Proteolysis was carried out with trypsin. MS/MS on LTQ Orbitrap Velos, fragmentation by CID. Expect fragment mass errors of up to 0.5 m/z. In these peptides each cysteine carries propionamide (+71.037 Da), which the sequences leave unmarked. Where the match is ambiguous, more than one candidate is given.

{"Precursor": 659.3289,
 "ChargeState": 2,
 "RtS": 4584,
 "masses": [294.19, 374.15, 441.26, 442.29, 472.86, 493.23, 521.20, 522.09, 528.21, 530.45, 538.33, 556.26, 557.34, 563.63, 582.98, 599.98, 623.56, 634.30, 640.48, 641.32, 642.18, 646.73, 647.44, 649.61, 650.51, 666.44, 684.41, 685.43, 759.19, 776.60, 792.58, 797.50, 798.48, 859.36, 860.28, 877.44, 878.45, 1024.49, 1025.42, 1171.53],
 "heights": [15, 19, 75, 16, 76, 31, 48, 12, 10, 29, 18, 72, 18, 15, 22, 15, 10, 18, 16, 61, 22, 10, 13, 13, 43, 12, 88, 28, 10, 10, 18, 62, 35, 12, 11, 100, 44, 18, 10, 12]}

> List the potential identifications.
(pyro)-QFDFLKDFFK
Match probability: 0.99

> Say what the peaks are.
294.19 y2 | 374.15 b3 | 441.26 y3 | 442.29 y3 isotope | 472.86 y7^2 | 493.23 a4 | 521.20 b4 | 522.09 b4 isotope | 530.45 y8^2 | 538.33 y4-18 | 556.26 y4 | 557.34 y4 isotope | 634.30 b5 | 650.51 precursor-18^2 | 666.44 y5-18 | 684.41 y5 | 685.43 y5 isotope | 797.50 y6 | 798.48 y6 isotope | 859.36 b7-18 | 877.44 b7 | 878.45 b7 isotope | 1024.49 b8 | 1025.42 b8 isotope | 1171.53 b9

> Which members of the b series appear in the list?
b3, b4, b5, b7, b8 and b9.